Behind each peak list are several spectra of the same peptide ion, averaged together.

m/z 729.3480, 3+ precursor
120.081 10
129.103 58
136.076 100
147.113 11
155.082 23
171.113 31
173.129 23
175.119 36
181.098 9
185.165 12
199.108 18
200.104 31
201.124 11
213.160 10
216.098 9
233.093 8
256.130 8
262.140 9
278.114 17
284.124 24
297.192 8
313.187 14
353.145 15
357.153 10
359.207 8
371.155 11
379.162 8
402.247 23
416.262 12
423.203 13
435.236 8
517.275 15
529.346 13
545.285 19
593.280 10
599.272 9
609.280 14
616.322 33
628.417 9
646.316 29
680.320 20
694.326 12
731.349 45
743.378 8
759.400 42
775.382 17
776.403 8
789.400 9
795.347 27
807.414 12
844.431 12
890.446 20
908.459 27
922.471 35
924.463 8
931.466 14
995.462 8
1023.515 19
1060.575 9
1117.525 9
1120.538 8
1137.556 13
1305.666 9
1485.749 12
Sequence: NNQVHTLTPGESLDAWTM[+15.9949]R - secure, 99%
Modifications: oxidation on M18
Molecular formula: C92H144N28O32S
Calculated monoisotopic mass: 2185.0222 Da
Explained intensity: 31%
Fragment ions: {"y1": 175.119, "y3": 423.203, "y4": 609.280, "y5": 680.320, "y6": 795.347, "y8": 995.462, "b3": 357.153, "b5": 593.280, "b6": 694.326, "b7": 807.414, "b8": 908.459, "y3-CH4SO": 359.207, "y4-CH4SO": 545.285, "y5-CH4SO": 616.322, "y6-CH4SO": 731.349, "y7-CH4SO": 844.431, "y8-CH4SO": 931.466, "y10-CH4SO": 1117.525, "b8-H2O": 890.446}

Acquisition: Source species: Escherichia coli. Note that fragmentation was by HCD.